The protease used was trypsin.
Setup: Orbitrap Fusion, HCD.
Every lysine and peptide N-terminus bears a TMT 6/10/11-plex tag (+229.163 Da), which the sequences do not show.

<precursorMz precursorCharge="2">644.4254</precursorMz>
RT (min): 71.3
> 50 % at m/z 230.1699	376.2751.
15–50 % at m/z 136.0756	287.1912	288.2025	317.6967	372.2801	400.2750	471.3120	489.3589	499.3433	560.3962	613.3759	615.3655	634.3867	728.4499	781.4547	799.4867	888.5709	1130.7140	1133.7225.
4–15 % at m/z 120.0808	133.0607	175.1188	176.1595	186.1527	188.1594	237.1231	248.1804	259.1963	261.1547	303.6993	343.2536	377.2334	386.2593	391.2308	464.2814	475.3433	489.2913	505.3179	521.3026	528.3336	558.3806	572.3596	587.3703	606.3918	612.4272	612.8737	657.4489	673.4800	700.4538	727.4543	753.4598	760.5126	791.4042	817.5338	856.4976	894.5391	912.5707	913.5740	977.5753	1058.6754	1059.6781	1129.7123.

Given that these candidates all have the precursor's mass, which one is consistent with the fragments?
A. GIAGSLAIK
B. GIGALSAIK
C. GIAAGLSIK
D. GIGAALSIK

Candidate A, GIAGSLAIK. How many b and y ions match? 15 for A, 11 for B, 9 for C and 9 for D.

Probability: 99%
Matched peaks: 376.28 (y1), 489.36 (y2), 560.40 (y3), 673.48 (y4), 760.51 (y5), 817.53 (y6), 888.57 (y7), 287.19 (b1), 400.28 (b2), 471.31 (b3), 528.33 (b4), 615.37 (b5), 728.45 (b6), 799.49 (b7), 912.57 (b8), 259.20 (a1), 372.28 (a2), 587.37 (a5), 700.45 (a6), 230.17 (cleaved tag), 913.57 (b8 13C)